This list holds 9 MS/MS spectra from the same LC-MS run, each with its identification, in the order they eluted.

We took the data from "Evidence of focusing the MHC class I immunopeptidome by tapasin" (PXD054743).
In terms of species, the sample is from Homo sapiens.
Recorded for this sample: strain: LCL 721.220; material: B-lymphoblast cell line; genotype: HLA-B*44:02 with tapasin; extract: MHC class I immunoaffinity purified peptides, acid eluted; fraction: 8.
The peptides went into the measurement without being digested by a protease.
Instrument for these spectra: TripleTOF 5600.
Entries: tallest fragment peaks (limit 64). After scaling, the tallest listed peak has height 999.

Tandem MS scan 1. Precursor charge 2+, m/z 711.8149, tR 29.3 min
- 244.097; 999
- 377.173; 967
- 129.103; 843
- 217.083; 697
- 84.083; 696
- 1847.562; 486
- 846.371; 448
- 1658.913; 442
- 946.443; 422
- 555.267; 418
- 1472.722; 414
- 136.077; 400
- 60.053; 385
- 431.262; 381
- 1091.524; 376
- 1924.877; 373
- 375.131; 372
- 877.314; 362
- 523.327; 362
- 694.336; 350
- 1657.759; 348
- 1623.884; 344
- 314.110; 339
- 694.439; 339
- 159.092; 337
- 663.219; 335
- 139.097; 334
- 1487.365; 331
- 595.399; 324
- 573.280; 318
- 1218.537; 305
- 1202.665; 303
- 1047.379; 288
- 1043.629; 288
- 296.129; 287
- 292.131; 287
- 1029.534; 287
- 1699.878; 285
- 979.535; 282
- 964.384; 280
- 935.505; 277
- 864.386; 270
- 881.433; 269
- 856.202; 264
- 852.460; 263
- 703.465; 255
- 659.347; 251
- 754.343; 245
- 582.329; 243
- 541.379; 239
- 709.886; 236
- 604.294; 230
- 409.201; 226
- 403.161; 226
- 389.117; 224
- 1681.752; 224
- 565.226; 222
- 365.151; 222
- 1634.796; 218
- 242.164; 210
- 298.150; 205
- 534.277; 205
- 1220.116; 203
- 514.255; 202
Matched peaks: 292.131 -> y(2)+ +SW, 534.277 -> y(4)+ +KN, 864.386 -> y(7)+ +ENS, 1091.524 -> y(9)+ +QV, 217.083 -> b(2)+ +SE, 1218.537 -> b(11)+, 846.371 -> y(7)-H2O+, 946.443 -> y(8)-NH3+, 84.083 -> immonium K-NH3, 159.092 -> immonium W
Interpretation: SEDQVENSKNSW
How sure: 0.98

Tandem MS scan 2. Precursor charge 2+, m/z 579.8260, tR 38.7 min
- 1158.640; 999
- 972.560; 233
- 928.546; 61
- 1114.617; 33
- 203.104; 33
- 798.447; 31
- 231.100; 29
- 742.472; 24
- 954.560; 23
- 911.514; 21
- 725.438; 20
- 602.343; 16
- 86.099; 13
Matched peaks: 602.343 -> y(5)+, 928.546 -> y(8)+ +LGR, 231.100 -> b(2)+ +TE, 798.447 -> b(8)+, 954.560 -> b(9)+ +R, 911.514 -> y(8)-NH3+, 203.104 -> a(2)+, 1158.640 -> prec+, 86.099 -> immonium L/I
Interpretation: TELGRAGIRW
How sure: 0.90

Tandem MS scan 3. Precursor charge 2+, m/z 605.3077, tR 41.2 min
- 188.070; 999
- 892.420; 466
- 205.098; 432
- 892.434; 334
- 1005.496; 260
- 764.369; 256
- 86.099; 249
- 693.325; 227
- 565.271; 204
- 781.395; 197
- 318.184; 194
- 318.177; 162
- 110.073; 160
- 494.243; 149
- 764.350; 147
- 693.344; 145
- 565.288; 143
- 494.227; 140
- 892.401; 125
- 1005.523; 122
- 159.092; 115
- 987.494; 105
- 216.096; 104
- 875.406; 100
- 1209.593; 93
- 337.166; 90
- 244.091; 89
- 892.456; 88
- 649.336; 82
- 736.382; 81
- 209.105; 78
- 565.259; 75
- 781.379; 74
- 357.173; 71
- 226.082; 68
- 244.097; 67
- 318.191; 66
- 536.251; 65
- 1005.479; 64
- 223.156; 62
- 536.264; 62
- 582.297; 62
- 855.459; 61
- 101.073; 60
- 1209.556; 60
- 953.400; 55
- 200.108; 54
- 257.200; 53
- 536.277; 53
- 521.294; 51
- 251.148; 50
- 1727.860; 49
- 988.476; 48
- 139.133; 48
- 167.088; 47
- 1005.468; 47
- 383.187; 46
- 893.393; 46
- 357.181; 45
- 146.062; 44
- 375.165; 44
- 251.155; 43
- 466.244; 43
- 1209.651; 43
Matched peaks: 205.098 -> y(1)+ +W, 318.184 -> y(2)+ +L, 244.091 -> b(2)+ +NE, 357.173 -> b(3)+ +I, 494.243 -> b(4)+ +H, 565.271 -> b(5)+ +A, 693.325 -> b(6)+ +Q, 764.369 -> b(7)+ +A, 892.434 -> b(8)+ +Q, 1005.523 -> b(9)+ +L, 226.082 -> b(2)-H2O+, 875.406 -> b(8)-NH3+, 987.494 -> b(9)-H2O+, 988.476 -> b(9)-NH3+, 216.096 -> a(2)+, 466.244 -> a(4)+, 86.099 -> immonium L/I, 110.073 -> immonium H, 159.092 -> immonium W
Interpretation: NEIHAQAQLW
How sure: 0.99

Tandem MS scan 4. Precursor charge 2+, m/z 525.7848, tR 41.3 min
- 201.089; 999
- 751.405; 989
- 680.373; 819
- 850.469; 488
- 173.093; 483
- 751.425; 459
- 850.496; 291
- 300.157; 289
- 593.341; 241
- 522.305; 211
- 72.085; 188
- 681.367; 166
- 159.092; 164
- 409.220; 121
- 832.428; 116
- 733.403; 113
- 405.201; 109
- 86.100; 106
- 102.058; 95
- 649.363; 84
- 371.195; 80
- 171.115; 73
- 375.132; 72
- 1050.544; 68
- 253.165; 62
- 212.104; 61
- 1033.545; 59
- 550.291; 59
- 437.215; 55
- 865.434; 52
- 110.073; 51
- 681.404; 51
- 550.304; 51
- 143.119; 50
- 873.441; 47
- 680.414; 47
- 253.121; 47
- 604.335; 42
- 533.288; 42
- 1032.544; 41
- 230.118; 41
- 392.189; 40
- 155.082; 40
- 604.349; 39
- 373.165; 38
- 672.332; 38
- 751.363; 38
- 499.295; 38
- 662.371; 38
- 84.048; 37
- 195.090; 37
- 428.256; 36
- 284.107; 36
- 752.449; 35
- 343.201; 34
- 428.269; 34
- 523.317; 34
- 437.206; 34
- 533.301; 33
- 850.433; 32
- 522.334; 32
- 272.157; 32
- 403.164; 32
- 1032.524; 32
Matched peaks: 253.121 -> y(2)+ +SF, 409.220 -> y(3)+ +R, 522.305 -> y(4)+ +L, 593.341 -> y(5)+ +A, 680.373 -> y(6)+ +S, 751.405 -> y(7)+ +A, 850.469 -> y(8)+ +V, 201.089 -> b(2)+ +AE, 300.157 -> b(3)+ +V, 371.195 -> b(4)+ +A, 392.189 -> y(3)-NH3+, 662.371 -> y(6)-H2O+, 733.403 -> y(7)-H2O+, 173.093 -> a(2)+, 272.157 -> a(3)+, 343.201 -> a(4)+, 143.119 -> internal-VA-CO, 171.115 -> internal-VA
Interpretation: AEVASALRSF
How sure: 0.99

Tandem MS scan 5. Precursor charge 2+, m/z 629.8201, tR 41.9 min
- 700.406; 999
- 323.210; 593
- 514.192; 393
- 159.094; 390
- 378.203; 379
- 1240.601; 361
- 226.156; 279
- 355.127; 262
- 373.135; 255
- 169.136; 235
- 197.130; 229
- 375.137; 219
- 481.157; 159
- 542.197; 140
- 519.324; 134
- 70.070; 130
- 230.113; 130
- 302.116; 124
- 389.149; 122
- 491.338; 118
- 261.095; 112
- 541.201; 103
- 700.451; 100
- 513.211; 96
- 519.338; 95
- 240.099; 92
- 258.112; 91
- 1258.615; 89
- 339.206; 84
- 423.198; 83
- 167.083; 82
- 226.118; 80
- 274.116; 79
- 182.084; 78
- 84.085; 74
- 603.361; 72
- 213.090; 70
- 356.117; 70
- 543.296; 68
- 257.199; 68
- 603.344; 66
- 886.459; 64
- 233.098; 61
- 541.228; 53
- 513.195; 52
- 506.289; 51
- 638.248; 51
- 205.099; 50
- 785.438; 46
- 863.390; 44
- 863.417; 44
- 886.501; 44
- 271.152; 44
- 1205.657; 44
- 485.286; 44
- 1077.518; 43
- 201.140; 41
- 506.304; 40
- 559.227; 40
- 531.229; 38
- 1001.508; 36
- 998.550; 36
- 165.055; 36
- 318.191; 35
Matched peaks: 205.099 -> y(1)+ +W, 543.296 -> y(4)+ +PQL, 785.438 -> y(6)+ +NK, 998.550 -> y(8)+ +NV, 261.095 -> b(2)+ +ME, 375.137 -> b(3)+ +N, 233.098 -> a(2)+, 159.094 -> immonium W
Interpretation: MENVNKPQLW
How sure: 0.90

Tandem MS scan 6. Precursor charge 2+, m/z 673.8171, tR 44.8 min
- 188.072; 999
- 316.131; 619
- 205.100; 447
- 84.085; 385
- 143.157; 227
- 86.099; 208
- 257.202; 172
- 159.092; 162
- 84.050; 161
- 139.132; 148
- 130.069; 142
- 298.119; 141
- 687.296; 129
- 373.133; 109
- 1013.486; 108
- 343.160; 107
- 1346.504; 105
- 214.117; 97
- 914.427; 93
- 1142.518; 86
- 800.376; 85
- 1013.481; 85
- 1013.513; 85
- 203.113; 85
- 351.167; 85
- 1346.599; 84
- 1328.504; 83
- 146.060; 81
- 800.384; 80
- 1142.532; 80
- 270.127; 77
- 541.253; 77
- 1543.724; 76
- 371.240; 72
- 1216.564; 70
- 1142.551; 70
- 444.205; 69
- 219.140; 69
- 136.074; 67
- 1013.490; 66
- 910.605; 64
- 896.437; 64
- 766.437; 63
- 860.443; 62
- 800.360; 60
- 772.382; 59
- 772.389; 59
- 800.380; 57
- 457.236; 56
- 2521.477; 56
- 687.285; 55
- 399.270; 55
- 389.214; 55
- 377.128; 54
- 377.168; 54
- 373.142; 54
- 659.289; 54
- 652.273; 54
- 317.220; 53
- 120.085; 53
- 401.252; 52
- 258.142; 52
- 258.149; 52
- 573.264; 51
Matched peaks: 205.100 -> y(1)+ +W, 258.142 -> b(2)+ +KE, 444.205 -> b(4)+ +GE, 687.296 -> b(6)+ +EN, 800.380 -> b(7)+ +I, 914.427 -> b(9)+ +GG, 1013.490 -> b(10)+ +V, 1142.532 -> b(11)+ +E, 316.131 -> y(2)-H2O+, 772.382 -> a(7)+, 214.117 -> internal-GGV, 343.160 -> internal-GGVE, 373.133 -> internal-EEN, 86.099 -> immonium L/I, 159.092 -> immonium W
Interpretation: KEGEENIGGVEW
How sure: 0.99

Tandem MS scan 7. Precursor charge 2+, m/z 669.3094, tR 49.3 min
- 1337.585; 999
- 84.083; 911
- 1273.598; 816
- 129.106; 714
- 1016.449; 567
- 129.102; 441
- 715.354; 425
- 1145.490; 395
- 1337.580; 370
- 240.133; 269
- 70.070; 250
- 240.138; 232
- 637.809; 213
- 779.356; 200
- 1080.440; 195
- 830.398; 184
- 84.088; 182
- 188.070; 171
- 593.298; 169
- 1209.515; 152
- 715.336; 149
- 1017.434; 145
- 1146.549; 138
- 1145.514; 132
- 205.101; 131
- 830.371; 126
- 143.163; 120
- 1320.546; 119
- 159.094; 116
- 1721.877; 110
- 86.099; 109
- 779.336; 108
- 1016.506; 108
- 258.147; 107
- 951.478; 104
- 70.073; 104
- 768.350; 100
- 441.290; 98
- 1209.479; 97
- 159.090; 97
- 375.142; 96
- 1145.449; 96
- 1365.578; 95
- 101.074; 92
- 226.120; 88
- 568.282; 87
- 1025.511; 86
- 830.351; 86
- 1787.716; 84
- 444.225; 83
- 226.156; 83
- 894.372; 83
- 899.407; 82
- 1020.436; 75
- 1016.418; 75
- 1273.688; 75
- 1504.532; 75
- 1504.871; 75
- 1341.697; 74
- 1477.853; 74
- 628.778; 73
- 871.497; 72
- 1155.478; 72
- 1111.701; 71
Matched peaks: 779.356 -> y(5)+, 894.372 -> y(6)+ +D, 1080.440 -> y(7)+ +W, 1209.515 -> y(8)+ +E, 258.147 -> b(2)+ +KE, 444.225 -> b(3)+ +W, 715.354 -> y(5)-CH4SO+, 1145.514 -> y(8)-CH4SO+, 240.133 -> b(2)-H2O+, 1155.478 -> b(8)-NH3+, 159.090 -> immonium W
Interpretation: KEWDFYRM(+15.99)F
How sure: 0.90

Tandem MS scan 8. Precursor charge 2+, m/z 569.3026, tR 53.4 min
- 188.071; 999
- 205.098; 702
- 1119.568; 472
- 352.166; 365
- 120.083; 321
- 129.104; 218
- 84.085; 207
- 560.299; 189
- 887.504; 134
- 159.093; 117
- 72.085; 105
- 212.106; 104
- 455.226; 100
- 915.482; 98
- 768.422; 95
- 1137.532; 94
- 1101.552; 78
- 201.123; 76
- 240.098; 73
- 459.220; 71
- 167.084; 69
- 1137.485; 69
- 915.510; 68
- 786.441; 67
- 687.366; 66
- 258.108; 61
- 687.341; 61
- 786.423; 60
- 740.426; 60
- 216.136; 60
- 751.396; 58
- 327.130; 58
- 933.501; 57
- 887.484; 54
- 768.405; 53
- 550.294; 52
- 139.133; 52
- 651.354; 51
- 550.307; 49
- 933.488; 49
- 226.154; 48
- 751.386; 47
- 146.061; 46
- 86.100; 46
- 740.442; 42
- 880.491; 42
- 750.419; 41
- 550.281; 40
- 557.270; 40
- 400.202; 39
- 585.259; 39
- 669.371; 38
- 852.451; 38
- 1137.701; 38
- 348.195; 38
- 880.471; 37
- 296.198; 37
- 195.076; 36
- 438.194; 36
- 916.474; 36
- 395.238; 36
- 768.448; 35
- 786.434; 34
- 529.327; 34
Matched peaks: 205.098 -> y(1)+ +W, 352.166 -> y(2)+ +F, 880.491 -> y(7)+, 258.108 -> b(2)+ +QE, 687.366 -> b(6)+, 786.434 -> b(7)+ +V, 933.501 -> b(8)+ +F, 240.098 -> b(2)-H2O+, 327.130 -> b(3)-H2O+, 455.226 -> b(4)-H2O+, 768.422 -> b(7)-H2O+, 916.474 -> b(8)-NH3+, 560.299 -> prec-H2O++, 120.083 -> immonium F, 159.093 -> immonium W
Interpretation: QESKITVFW
How sure: 0.99

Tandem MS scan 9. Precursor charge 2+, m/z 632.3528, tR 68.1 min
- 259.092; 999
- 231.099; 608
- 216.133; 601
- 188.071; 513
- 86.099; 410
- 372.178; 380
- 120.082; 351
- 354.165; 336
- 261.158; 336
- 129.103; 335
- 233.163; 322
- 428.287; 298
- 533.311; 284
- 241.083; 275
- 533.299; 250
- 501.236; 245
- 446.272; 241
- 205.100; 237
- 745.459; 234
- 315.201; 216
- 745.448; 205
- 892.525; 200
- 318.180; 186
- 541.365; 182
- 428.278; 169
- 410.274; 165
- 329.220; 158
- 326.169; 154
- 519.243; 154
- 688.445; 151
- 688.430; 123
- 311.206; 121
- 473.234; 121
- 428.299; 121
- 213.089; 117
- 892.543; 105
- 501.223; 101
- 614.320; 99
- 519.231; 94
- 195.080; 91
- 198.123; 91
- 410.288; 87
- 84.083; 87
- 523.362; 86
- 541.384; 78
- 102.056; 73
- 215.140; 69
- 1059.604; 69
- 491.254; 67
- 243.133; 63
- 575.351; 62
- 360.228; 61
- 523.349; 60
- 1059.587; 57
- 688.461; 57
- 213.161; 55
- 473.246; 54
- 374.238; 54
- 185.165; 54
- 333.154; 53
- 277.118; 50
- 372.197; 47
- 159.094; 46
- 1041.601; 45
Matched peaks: 318.180 -> y(2)+ +LW, 446.272 -> y(3)+ +K, 533.311 -> y(4)+ +S, 745.459 -> y(6)+ +IV, 892.525 -> y(7)+ +F, 259.092 -> b(2)+ +EE, 372.178 -> b(3)+ +L, 519.243 -> b(4)+ +F, 1059.604 -> b(9)+, 241.083 -> b(2)-H2O+, 354.165 -> b(3)-H2O+, 501.236 -> b(4)-H2O+, 614.320 -> b(5)-H2O+, 1041.601 -> b(9)-H2O+, 102.056 -> a(1)+, 231.099 -> a(2)+, 185.165 -> internal-IV-CO, 198.123 -> internal-SK-H2O, 213.161 -> internal-IV, 215.140 -> internal-EL-CO, 216.133 -> internal-SK, 233.163 -> internal-LF-CO, 243.133 -> internal-EL, 261.158 -> internal-LF, 311.206 -> internal-SKL-H2O, 315.201 -> internal-VSK, 329.220 -> internal-SKL, 360.228 -> internal-FIV, 428.287 -> internal-IVSK, 120.082 -> immonium F, 159.094 -> immonium W
Interpretation: EELFIVSKLW
How sure: 0.99